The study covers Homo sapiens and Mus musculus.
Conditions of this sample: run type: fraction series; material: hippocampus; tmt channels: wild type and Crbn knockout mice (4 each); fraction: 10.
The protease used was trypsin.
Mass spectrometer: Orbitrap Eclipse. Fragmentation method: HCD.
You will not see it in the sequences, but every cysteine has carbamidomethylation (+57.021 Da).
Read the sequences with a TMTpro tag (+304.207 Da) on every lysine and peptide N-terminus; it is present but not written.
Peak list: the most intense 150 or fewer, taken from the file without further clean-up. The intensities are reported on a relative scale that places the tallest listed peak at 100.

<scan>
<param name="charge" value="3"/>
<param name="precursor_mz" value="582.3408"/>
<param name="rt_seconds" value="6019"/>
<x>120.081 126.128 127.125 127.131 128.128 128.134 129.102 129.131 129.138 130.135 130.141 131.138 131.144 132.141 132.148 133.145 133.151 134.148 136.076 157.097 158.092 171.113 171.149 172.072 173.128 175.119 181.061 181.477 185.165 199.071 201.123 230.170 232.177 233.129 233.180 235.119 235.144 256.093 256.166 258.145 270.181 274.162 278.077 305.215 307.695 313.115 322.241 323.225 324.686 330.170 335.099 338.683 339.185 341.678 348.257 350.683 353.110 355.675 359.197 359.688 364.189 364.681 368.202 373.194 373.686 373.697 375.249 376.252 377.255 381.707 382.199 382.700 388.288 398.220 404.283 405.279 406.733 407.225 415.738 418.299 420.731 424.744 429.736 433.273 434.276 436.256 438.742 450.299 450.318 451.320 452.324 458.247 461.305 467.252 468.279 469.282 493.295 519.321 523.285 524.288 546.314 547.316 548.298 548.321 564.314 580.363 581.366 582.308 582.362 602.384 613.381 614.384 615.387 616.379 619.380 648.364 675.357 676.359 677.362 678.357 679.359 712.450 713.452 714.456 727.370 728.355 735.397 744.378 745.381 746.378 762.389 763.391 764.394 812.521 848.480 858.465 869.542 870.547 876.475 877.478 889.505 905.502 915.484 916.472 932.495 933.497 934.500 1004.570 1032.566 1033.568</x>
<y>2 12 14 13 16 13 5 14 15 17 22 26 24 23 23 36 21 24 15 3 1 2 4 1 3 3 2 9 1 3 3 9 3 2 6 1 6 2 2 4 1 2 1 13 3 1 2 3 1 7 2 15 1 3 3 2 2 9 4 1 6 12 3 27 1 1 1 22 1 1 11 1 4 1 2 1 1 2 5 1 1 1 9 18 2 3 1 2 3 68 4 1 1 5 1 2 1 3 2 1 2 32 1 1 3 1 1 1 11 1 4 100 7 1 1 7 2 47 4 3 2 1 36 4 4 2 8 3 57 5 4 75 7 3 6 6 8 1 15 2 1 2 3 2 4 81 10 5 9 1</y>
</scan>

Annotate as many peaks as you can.
m/z 614.384: y2
m/z 933.497: b7
m/z 763.391: b5
m/z 451.320: y1
m/z 745.381: b5-H2O
m/z 676.359: b4
m/z 133.145: reporter
m/z 713.452: y3
m/z 547.316: b3
m/z 131.138: reporter
m/z 134.148: reporter
m/z 131.144: reporter
m/z 132.148: reporter
m/z 132.141: reporter
m/z 130.141: reporter
m/z 376.252: b1
m/z 133.151: reporter
m/z 433.273: b2
m/z 130.135: reporter
m/z 128.128: reporter
m/z 876.475: b6
m/z 136.076: imm Y
m/z 129.138: reporter
m/z 127.125: reporter
m/z 129.131: reporter
m/z 127.131: reporter
m/z 305.215: whole tag
m/z 128.134: reporter
m/z 126.128: reporter
m/z 934.500: b7 isotope
m/z 1032.566: b8
m/z 735.397: a5
m/z 869.542: y5
m/z 764.394: b5 isotope
m/z 615.387: y2 isotope
m/z 648.364: y9-NH3²⁺
m/z 848.480: a6
m/z 858.465: b6-H2O
m/z 129.102: GV-CO internal
m/z 746.378: b5-H2O isotope
m/z 1004.570: a8
m/z 452.324: y1 isotope
m/z 258.145: SLG internal
m/z 714.456: y3 isotope
m/z 677.362: b4 isotope
m/z 812.521: y4
m/z 348.257: a1
m/z 915.484: b7-H2O
m/z 201.123: SL internal
m/z 307.695: y2²⁺
m/z 173.128: SL-CO internal
m/z 157.097: GV internal
m/z 519.321: a3
m/z 916.472: b7-NH3
m/z 434.276: b2 isotope
m/z 905.502: a7
m/z 171.113: LG internal
m/z 256.166: GVV internal
m/z 877.478: b6 isotope
m/z 548.321: b3 isotope
m/z 1033.568: b8 isotope
m/z 270.181: LGV internal
m/z 405.279: a2
m/z 377.255: b1 isotope
m/z 172.072: GN internal
m/z 870.547: y5 isotope

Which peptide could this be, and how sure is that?
AGNESLGVVYK
Conf.: near certain
Alternatives: nothing close

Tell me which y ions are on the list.
y1, y2, y3, y4 and y5.